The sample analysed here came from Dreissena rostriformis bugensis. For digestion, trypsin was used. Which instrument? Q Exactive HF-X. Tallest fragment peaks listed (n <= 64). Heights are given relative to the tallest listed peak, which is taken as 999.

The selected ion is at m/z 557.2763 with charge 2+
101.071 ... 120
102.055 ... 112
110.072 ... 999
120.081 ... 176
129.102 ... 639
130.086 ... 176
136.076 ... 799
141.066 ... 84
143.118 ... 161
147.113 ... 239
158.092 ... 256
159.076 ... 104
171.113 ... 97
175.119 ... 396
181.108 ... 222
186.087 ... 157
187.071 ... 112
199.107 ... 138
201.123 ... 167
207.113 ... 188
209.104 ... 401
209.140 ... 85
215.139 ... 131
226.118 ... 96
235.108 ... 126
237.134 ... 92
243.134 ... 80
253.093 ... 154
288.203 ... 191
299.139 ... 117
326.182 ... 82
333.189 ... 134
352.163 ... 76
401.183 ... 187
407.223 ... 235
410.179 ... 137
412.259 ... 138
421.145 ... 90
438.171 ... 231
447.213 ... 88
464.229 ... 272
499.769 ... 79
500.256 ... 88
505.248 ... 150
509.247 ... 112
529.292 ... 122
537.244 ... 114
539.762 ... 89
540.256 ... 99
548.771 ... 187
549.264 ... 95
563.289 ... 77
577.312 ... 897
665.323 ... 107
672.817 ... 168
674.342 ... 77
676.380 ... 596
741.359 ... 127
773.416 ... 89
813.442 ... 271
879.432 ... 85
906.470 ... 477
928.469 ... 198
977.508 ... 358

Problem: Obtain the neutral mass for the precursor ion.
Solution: The neutral mass is 1112.538 Da, from (m/z − 1.00728) × 2.

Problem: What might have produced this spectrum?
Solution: NADHVIMGTR (confident)

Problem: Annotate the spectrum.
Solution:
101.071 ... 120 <n/a>
102.055 ... 112 <n/a>
110.072 ... 999 <immonium H>
120.081 ... 176 <n/a>
129.102 ... 639 <n/a>
130.086 ... 176 <n/a>
136.076 ... 799 <n/a>
141.066 ... 84 <n/a>
143.118 ... 161 <n/a>
147.113 ... 239 <n/a>
158.092 ... 256 <a2>
159.076 ... 104 <n/a>
171.113 ... 97 <n/a>
175.119 ... 396 <y1>
181.108 ... 222 <n/a>
186.087 ... 157 <b2>
187.071 ... 112 <n/a>
199.107 ... 138 <n/a>
201.123 ... 167 <n/a>
207.113 ... 188 <n/a>
209.104 ... 401 <n/a>
209.140 ... 85 <n/a>
215.139 ... 131 <n/a>
226.118 ... 96 <n/a>
235.108 ... 126 <n/a>
237.134 ... 92 <n/a>
243.134 ... 80 <n/a>
253.093 ... 154 <n/a>
288.203 ... 191 <n/a>
299.139 ... 117 <n/a>
326.182 ... 82 <n/a>
333.189 ... 134 <y3>
352.163 ... 76 <internal DHV>
401.183 ... 187 <n/a>
407.223 ... 235 <y7++>
410.179 ... 137 <a4>
412.259 ... 138 <n/a>
421.145 ... 90 <b4-NH3>
438.171 ... 231 <b4>
447.213 ... 88 <n/a>
464.229 ... 272 <y4>
499.769 ... 79 <n/a>
500.256 ... 88 <y9++>
505.248 ... 150 <n/a>
509.247 ... 112 <a5>
529.292 ... 122 <n/a>
537.244 ... 114 <b5>
539.762 ... 89 <n/a>
540.256 ... 99 <n/a>
548.771 ... 187 <n/a>
549.264 ... 95 <n/a>
563.289 ... 77 <n/a>
577.312 ... 897 <y5>
665.323 ... 107 <n/a>
672.817 ... 168 <n/a>
674.342 ... 77 <n/a>
676.380 ... 596 <y6>
741.359 ... 127 <n/a>
773.416 ... 89 <n/a>
813.442 ... 271 <y7>
879.432 ... 85 <n/a>
906.470 ... 477 <n/a>
928.469 ... 198 <y8>
977.508 ... 358 <n/a>

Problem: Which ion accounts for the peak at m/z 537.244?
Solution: m/z 537.244 is due to b5, that is, the first 5 residues (NADHV), charge 1+.